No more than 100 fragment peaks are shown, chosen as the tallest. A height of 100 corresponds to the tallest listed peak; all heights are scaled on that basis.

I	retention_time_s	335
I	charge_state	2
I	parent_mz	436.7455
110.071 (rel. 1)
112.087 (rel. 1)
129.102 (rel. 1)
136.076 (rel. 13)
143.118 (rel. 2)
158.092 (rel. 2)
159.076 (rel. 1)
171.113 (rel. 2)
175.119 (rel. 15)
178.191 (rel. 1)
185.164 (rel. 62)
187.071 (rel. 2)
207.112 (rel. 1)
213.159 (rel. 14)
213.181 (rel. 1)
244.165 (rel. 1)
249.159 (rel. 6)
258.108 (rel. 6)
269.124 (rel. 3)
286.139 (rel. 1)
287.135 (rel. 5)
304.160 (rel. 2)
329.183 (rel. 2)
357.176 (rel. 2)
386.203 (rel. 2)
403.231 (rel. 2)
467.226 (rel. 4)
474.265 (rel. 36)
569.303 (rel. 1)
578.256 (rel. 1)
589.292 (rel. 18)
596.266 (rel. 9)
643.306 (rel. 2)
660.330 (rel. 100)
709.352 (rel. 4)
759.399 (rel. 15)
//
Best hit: LVADAVER, 0.99
PTMs: none | Calculated mass: 871.4763 Da | Precursor mass error: +0.1 ppm | Matched intensity: 85% | Backbone bonds with an ion: 7 of 7 | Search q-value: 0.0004 | Stretches of unproven order: none
Fragment annotation:
112.087: imm(R-NH3)
143.118: internal-VA-CO
158.092: y1-NH3
159.076: internal-AD-CO
171.113: internal-VA
175.119: y1
185.164: a2
187.071: internal-AD
213.159: b2
258.108: internal-ADA
286.139: internal-VAD
287.135: y2-NH3
304.160: y2
357.176: internal-VADA
386.203: y3-NH3
403.231: y3
474.265: y4
589.292: y5
643.306: y6-NH3
660.330: y6
759.399: y7

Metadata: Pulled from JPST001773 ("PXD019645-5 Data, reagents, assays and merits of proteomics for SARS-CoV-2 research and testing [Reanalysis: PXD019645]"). For digestion, trypsin was used. Spectra from Orbitrap Fusion Lumos.